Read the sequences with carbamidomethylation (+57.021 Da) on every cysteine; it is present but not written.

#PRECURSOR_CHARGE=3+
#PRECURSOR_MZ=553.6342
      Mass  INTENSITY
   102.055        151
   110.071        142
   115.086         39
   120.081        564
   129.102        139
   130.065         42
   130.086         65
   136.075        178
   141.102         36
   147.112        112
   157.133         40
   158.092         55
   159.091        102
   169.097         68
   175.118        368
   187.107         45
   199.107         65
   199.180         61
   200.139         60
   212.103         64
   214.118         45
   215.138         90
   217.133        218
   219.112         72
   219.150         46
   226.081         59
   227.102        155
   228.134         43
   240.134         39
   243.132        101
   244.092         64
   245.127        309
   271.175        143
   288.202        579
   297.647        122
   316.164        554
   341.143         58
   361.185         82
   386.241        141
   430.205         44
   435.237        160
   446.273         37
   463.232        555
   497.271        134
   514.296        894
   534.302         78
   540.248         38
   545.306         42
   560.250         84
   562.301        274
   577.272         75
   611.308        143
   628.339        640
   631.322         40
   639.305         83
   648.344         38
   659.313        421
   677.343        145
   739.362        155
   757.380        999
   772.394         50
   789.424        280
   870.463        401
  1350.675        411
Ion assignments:
| m/z | ion |
|---|---|
| 175.12 | y1 +R |
| 288.20 | y2 +I |
| 514.30 | y4 +PE |
| 628.34 | y5 +N |
| 757.38 | y6 +E |
| 870.46 | y7 +L |
| 245.13 | b2 +PF |
| 316.16 | b3 +A |
| 463.23 | b4 +F |
| 562.30 | b5 +V |
| 789.42 | b7 +NI |
| 158.09 | y1-NH3 |
| 271.18 | y2-NH3 |
| 497.27 | y4-NH3 |
| 611.31 | y5-NH3 |
| 659.31 | b6-NH3 |
| 772.39 | b7-NH3 |
| 217.13 | a2 |
| 435.24 | a4 |
| 534.30 | a5 |
| 199.11 | PE-CO internal |
| 200.14 | NI-CO internal |
| 212.10 | NP internal |
| 214.12 | VN internal |
| 215.14 | LE-CO internal |
| 219.11 | FA internal |
| 226.08 | EN-H2O internal |
| 227.10 | PE internal |
| 228.13 | NI internal |
| 243.13 | LE internal |
| 244.09 | EN internal |
| 341.14 | ENP internal |
| 361.19 | FVN internal |
| 102.06 | imm. E |
| 120.08 | imm. F |
Proposed sequence: PFAFVNILENPEIR
Probability: 0.99
Lower-ranked matches: none found
Mods: none | Formula: C78H119N19O21 | Calculated mass: 1657.8828 Da | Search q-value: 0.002

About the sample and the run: Protease used: trypsin. Note that the instrument was Q Exactive. Charge deconvolution was applied to those fragments whose charge was readable.